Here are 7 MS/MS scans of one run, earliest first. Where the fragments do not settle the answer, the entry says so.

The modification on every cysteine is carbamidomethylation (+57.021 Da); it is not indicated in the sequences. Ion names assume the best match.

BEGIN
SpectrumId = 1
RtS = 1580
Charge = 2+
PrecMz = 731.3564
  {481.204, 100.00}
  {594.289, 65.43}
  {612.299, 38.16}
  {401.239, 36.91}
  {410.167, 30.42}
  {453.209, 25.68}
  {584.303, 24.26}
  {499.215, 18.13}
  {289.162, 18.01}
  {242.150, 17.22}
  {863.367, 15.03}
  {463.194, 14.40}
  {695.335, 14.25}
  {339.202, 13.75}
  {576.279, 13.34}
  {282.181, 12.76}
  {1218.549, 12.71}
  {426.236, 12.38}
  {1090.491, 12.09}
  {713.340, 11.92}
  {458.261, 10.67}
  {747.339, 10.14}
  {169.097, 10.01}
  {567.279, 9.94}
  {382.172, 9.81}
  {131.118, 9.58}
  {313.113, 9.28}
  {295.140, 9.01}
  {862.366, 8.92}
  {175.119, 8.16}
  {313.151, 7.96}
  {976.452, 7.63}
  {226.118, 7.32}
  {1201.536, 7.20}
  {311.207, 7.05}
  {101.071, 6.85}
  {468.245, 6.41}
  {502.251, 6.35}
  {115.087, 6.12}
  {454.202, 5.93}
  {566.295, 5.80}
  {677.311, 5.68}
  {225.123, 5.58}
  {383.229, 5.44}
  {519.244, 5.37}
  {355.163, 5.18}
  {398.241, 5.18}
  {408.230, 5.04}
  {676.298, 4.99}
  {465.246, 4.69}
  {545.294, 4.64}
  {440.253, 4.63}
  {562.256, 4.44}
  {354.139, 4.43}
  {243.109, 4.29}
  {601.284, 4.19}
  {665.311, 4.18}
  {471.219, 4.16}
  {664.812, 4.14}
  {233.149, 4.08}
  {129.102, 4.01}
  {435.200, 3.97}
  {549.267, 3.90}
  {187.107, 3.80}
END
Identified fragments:
y1 175.119
y2 289.162
y5 562.256
y6 676.298
y7 747.339
y8 862.366
b2 242.150
b2-NH3 225.123
b6-NH3 695.335
imm Q 101.071
y8 isotope 863.367
Proposed peptides:
1. IQQNLDANSADNR with an M+3 precursor (0.60)
2. IQQN[+0.9840]LDANSADNR with an M+2 precursor (0.30)
Organism: Giardia intestinalis; Neutral mass: 1460.698 Da (M+3 peak)

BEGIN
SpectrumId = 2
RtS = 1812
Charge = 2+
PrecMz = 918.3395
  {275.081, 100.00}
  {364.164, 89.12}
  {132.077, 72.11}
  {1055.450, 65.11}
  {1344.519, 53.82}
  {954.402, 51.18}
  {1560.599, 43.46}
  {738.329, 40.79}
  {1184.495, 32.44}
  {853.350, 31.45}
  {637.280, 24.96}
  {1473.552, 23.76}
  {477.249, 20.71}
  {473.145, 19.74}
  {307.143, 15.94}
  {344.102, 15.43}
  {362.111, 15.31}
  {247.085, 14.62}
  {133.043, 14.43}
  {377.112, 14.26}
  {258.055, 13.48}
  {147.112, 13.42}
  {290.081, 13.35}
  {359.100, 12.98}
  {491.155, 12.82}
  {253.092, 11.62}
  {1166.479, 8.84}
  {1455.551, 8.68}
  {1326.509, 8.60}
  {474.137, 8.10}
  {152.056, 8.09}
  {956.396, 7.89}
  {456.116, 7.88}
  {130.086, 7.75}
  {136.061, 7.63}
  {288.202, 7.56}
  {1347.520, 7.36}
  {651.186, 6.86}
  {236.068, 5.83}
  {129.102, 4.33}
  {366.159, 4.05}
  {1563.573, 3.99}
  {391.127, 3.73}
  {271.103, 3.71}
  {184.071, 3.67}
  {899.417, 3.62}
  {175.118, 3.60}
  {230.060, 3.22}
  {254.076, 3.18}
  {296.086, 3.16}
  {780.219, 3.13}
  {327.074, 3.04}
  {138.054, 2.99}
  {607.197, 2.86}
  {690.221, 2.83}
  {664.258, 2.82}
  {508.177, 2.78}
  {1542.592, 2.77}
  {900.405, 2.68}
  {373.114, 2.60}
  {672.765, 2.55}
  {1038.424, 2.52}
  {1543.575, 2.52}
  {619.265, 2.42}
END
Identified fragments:
y1 147.112
y2 307.143
y3 364.164
y4 477.249
y5 637.280
y6 738.329
y7 853.350
y8 954.402
y9 1055.450
y10 1184.495
y11 1344.519
y11++ 672.765
y12 1473.552
y13 1560.599
b2 275.081
b3 362.111
b4 491.155
b5 651.186
y1-H2O 129.102
y1-NH3 130.086
y9-NH3 1038.424
y10-H2O 1166.479
y11-H2O 1326.509
y12-H2O 1455.551
y13-H2O 1542.592
y13-NH3 1543.575
b2-NH3 258.055
b3-H2O 344.102
b4-H2O 473.145
a2 247.085
internal EC 290.081
internal CSE-H2O 359.100
internal CSE 377.112
internal CET 391.127
imm C(cam) 133.043
Proposed peptides:
1. NCSECETTDTCIGCK with an M+1 precursor (0.99)
Mods: only the fixed ones; Explained intensity: 80%; Organism: Giardia intestinalis; Neutral mass: 1834.664 Da (M+1 peak)

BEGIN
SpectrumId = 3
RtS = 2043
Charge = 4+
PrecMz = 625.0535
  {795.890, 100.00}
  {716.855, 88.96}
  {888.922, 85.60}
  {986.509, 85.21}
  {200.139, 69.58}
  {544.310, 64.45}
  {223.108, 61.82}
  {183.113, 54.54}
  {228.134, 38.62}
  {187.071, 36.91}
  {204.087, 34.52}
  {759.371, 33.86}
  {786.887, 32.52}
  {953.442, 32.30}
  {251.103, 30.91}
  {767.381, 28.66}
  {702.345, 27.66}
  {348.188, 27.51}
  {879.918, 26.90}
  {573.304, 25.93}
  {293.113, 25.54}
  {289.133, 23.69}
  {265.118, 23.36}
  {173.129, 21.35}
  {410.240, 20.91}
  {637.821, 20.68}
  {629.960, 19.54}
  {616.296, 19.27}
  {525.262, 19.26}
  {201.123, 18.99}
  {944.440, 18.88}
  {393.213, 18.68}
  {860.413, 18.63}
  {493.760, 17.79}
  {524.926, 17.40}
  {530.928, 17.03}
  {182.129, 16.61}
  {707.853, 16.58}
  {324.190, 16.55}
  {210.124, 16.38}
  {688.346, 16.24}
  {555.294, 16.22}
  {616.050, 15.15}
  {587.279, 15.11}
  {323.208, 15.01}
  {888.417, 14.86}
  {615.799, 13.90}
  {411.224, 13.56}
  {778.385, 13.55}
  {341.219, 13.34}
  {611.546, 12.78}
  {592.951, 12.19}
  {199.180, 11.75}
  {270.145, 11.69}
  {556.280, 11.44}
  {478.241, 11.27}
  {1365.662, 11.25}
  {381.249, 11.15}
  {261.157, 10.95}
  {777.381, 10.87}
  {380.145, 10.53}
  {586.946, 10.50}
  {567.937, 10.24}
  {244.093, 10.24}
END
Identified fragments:
y3 261.157
y4 348.188
y6 544.310
y10 986.509
y10++ 493.760
y12++ 637.821
y13++ 688.346
y14++ 716.855
y14+++ 478.241
y15++ 767.381
y16++ 795.890
y16+++ 530.928
y17++ 860.413
y18++ 888.922
y18+++ 592.951
y19++ 953.442
b2 228.134
b3 341.219
b7 777.381
y14-H2O++ 707.853
y16-H2O++ 786.887
y18-H2O++ 879.918
y19-H2O++ 944.440
b2-H2O 210.124
b3-H2O 323.208
b3-NH3 324.190
b4-H2O 410.240
b4-NH3 411.224
b5-H2O 573.304
b6-H2O 702.345
b7-H2O 759.371
b8-H2O 888.417
a2 200.139
internal LS-CO 173.129
internal LS-H2O 183.113
internal EG 187.071
internal LS 201.123
internal SY-CO 223.108
internal GEG 244.093
internal SY 251.103
internal YE-CO 265.118
internal CK 289.133
internal YE 293.113
internal SYE 380.145
b7 isotope 778.385
Proposed peptides:
1. QVLSYEGEGTGTCKPGCKPVSGGK with an M+1 precursor (0.99)
Mods: only the fixed ones; Explained intensity: 82%; Organism: Giardia intestinalis; Neutral mass: 2496.185 Da (M+1 peak)

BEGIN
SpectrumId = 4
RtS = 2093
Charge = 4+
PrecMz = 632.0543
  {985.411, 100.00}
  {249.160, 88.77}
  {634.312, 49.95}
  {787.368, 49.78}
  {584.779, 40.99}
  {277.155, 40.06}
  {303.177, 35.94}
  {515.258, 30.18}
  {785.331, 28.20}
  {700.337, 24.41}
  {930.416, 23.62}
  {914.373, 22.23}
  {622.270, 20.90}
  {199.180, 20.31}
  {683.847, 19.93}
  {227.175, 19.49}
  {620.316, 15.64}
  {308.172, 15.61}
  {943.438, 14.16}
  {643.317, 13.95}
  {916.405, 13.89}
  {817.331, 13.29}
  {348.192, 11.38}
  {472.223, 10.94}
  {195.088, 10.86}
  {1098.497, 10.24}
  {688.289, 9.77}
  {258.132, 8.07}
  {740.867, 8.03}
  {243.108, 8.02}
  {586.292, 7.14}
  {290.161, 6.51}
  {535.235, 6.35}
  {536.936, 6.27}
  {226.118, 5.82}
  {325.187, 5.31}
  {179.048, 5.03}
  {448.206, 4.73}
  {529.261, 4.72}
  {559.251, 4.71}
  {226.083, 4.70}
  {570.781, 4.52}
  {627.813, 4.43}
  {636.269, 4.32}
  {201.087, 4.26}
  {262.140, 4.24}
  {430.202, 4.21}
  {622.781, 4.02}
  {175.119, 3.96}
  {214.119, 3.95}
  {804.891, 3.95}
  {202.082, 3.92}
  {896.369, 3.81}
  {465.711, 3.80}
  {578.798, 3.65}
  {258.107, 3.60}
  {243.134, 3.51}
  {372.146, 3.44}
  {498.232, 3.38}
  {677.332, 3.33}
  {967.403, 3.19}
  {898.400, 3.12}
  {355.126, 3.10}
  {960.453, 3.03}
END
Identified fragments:
y1 175.119
y2 303.177
y4 515.258
y4++ 258.132
y5 586.292
y6 643.317
y7 700.337
y8 787.368
y9 916.405
b2 195.088
b3 308.172
b7 677.332
b9 943.438
b9++ 472.223
b11++ 584.779
b12++ 634.312
b13++ 683.847
b14++ 740.867
b15++ 804.891
b15+++ 536.936
y4-NH3 498.232
y9-H2O 898.400
b3-H2O 290.161
internal SGG 202.082
internal VN 214.119
internal PQ 226.118
internal NQ 243.108
internal QE 258.107
internal IPN 325.187
internal PNASHE 636.269
Proposed peptides:
1. HGIPNASHEPQVVNQESGGAPDQR with an M+1 precursor (0.99)
Mods: none; Explained intensity: 45%; Organism: Giardia intestinalis; Neutral mass: 2524.188 Da (M+1 peak)

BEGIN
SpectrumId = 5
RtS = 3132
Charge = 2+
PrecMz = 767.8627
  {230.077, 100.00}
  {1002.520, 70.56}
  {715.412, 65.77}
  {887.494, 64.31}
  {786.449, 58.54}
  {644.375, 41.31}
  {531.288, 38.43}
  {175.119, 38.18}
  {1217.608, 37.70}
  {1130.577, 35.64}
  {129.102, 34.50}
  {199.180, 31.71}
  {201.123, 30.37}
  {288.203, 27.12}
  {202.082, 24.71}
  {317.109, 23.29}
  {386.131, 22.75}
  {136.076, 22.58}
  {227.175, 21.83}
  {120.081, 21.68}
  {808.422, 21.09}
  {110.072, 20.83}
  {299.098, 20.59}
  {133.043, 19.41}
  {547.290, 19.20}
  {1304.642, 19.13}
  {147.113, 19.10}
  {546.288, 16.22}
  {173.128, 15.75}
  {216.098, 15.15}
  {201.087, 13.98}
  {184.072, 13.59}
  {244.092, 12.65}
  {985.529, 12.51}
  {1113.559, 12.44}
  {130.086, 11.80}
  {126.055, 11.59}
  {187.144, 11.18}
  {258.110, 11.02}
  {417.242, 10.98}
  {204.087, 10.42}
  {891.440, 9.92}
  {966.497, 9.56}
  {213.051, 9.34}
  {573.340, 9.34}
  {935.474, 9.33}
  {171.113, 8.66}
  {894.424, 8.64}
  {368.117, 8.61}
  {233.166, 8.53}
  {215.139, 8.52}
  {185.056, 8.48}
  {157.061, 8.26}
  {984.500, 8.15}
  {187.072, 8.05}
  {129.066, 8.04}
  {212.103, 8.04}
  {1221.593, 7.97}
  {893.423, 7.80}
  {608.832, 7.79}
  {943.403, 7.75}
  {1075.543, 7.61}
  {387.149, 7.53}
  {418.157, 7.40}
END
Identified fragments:
y1 175.119
y2 288.203
y3 417.242
y4 531.288
y5 644.375
y6 715.412
y7 786.449
y8 887.494
y9 1002.520
y10 1130.577
y11 1217.608
y12 1304.642
b2 230.077
b3 317.109
y10-NH3 1113.559
b2-NH3 213.051
b3-H2O 299.098
b4-H2O 386.131
a2 202.082
internal SQ 216.098
internal QD 244.092
internal DSSQ 418.157
Proposed peptides:
1. NDSSQDTAALNELR with an M+1 precursor (0.99)
Mods: none; Explained intensity: 57%; Organism: Giardia intestinalis; Neutral mass: 1533.711 Da (M+1 peak)

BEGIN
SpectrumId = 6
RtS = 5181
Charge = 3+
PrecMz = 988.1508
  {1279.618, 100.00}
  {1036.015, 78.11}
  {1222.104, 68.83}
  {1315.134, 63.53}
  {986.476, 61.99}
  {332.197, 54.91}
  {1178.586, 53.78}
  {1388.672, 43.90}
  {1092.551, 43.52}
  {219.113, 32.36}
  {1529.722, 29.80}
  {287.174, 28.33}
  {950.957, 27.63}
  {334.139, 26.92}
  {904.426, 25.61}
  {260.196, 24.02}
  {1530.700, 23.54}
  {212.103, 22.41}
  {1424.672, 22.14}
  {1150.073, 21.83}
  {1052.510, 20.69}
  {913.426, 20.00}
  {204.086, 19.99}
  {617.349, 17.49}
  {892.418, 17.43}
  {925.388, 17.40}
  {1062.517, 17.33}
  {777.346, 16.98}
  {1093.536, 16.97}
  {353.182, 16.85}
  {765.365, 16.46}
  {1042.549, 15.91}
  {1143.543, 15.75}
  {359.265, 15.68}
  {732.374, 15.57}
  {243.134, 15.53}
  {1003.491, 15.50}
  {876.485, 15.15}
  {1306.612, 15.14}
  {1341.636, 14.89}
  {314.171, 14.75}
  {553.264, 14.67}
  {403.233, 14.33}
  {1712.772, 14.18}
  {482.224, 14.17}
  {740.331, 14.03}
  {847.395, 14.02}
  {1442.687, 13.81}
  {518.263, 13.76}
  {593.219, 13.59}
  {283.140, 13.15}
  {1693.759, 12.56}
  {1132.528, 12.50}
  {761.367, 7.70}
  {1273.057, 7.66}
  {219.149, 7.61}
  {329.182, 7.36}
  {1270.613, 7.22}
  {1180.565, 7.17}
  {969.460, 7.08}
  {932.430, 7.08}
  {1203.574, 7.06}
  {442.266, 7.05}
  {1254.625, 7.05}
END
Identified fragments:
y2 260.196
y3 359.265
y5 617.349
y6 732.374
y7 847.395
y8 904.426
y9 1003.491
y10 1132.528
y11 1203.574
y17++ 950.957
y18++ 986.476
y19++ 1036.015
y20++ 1092.551
y21++ 1150.073
y22++ 1178.586
y23++ 1222.104
y24++ 1279.618
y25++ 1315.134
y26++ 1388.672
b3 332.197
b4 403.233
b5 518.263
b8 777.346
y24-H2O++ 1270.613
y25-NH3++ 1306.612
internal AF 219.113
internal FAD 334.139
Proposed peptides:
1. LAFADSGDIVASERPVEAEVGDDEEVLK with an M+2 precursor (0.99)
Mods: none; Explained intensity: 62%; Organism: Giardia intestinalis; Neutral mass: 2961.431 Da (M+2 peak)

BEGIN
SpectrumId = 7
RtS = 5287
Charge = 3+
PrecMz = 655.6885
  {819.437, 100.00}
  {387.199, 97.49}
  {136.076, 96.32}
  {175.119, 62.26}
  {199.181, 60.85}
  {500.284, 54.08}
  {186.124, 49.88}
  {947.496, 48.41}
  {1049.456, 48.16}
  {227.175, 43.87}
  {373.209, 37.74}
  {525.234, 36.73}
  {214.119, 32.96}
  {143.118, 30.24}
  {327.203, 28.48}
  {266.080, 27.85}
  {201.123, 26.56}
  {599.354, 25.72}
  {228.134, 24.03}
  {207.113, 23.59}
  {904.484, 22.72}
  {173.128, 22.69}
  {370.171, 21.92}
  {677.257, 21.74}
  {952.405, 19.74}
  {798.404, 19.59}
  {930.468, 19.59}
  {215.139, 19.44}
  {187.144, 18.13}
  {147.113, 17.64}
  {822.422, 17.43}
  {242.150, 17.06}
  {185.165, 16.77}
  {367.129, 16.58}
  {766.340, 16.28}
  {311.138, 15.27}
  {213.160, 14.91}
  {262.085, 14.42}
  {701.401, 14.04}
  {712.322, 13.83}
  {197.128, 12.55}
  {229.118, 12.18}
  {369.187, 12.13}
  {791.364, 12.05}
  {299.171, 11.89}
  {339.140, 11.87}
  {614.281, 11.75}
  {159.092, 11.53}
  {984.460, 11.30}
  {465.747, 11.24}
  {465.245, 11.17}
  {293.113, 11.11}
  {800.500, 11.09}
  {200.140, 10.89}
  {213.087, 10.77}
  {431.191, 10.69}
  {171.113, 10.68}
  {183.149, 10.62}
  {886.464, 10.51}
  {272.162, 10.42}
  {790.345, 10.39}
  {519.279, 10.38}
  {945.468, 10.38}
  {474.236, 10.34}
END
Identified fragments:
y1 175.119
y3 387.199
y4 500.284
y5 599.354
y7 819.437
y8 947.496
b2 227.175
b4 519.279
b8 904.484
y3-H2O 369.187
y3-NH3 370.171
y8-NH3 930.468
y8-H2O++ 465.245
b8-H2O 886.464
a2 199.181
internal GI-CO 143.118
internal GI 171.113
internal TV-CO 173.128
internal VI-CO 185.165
internal VQ-CO 200.140
internal TV 201.123
internal PD 213.087
internal VI 213.160
internal VQ 228.134
internal IQ 242.150
internal YE 293.113
internal QGI 299.171
imm Y 136.076
y8-H2O++ isotope 465.747
Proposed peptides:
1. LLYETVQGIQYGVIPDR with an M+1 precursor (0.99)
Mods: none; Explained intensity: 58%; Organism: Giardia intestinalis; Neutral mass: 1964.044 Da (M+1 peak)

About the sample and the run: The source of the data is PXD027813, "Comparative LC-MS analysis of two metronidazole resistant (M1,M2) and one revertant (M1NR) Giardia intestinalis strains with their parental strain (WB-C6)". This sample is of Giardia lamblia ATCC 50803 origin. The proteins had been digested by trypsin. Mass spectrometer Q Exactive Plus, fragmentation HCD.